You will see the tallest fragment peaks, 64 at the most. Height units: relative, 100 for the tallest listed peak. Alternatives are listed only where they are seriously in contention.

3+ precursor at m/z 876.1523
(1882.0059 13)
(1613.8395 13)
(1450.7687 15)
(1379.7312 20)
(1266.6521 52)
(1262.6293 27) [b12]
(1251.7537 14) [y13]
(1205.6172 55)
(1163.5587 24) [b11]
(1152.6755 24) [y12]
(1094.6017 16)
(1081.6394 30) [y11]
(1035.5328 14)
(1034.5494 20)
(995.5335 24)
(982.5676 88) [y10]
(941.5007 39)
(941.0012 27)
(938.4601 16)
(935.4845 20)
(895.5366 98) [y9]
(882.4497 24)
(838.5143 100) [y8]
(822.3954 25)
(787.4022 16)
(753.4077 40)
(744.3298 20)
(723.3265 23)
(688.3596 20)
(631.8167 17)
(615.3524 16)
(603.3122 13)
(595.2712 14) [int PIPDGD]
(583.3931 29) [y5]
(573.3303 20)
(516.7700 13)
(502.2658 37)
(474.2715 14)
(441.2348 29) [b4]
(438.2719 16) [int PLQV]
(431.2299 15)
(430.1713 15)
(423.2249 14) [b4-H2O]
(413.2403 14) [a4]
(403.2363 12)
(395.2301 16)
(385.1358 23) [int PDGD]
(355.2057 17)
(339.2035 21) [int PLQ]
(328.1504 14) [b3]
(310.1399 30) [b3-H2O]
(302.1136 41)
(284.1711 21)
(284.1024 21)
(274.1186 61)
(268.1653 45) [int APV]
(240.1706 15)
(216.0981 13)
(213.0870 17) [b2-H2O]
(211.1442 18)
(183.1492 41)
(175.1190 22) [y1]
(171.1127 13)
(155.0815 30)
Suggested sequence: ETPIPDGDPLQVIVAVSGPSAPVLVR, good, 90%
Modifications: none | Calculated monoisotopic mass: 2625.4378 Da | Precursor error: -1.0 ppm | Intensity explained: 41% | Measured neutral mass: 2625.435 Da | Order not shown by the fragments: E1-P3, P5-Q11, P19-A21, P22-V25
Probably mixed in: DWQTNVPGIYAIGDVIEGPMLAHK/3 at m/z 875.44, with y2 at 284.1711; b2 at 302.1136; b3 at 430.1713; b6 at 744.3298; y7 at 753.4077; y8 at 882.4497; y9 at 995.5335; y10 at 1094.6017; y12 at 1266.6521; y13 at 1379.7312; y14 at 1450.7687; y15 at 1613.8395

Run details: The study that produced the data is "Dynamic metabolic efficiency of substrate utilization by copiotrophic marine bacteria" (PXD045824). The study's record names Alteromonas macleodii and Ruegeria pomeroyi DSS-3. Experimental condition: strain: DSS-3; material: cells; medium: acetate. Digestion protease: trypsin. Data acquired on Orbitrap Fusion.